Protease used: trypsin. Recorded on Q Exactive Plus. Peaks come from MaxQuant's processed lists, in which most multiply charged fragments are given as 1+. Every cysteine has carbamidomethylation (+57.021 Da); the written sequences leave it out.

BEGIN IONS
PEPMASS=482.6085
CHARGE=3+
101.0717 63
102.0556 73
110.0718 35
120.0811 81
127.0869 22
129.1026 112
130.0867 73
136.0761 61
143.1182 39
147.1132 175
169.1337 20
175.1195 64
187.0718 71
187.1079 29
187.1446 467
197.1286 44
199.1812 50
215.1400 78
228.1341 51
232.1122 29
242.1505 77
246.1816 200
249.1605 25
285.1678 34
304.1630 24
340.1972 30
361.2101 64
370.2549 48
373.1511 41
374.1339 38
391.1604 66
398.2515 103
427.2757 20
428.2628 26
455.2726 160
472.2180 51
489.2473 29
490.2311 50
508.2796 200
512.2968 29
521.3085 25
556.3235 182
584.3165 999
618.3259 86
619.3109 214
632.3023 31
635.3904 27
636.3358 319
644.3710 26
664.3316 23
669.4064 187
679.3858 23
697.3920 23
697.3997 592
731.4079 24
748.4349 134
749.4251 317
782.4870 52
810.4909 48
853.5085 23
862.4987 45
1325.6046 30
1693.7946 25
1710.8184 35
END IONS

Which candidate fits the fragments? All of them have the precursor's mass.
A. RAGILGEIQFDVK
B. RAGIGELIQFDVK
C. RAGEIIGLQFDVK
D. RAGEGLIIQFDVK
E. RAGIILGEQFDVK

It's B: RAGIGELIQFDVK. Matched b and y fragment ions: 10 for A, 13 for B, 9 for C, 11 for D and 8 for E.

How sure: 99%
Matched peaks: y1 at 147.1132; y2 at 246.1816; y3 at 361.2101; y4 at 508.2796; y5 at 636.3358; y6 at 749.4251; y7 at 862.4987; b3 at 285.1678; b4 at 398.2515; b5 at 455.2726; b6 at 584.3165; b7 at 697.3997; b8 at 810.4909; y1-H2O at 129.1026; y1-NH3 at 130.0867; y5-H2O at 618.3259; y5-NH3 at 619.3109; y6-H2O at 731.4079; b7-H2O at 679.3858; b7-H2O²⁺ at 340.1972; a4 at 370.2549; a5 at 427.2757; a6 at 556.3235; a7 at 669.4064; a8 at 782.4870; internal GE at 187.0718; internal GIG at 228.1341; internal IQ at 242.1505; internal QFD at 391.1604; internal QFDV at 490.2311; Q immonium at 101.0717; E immonium at 102.0556; F immonium at 120.0811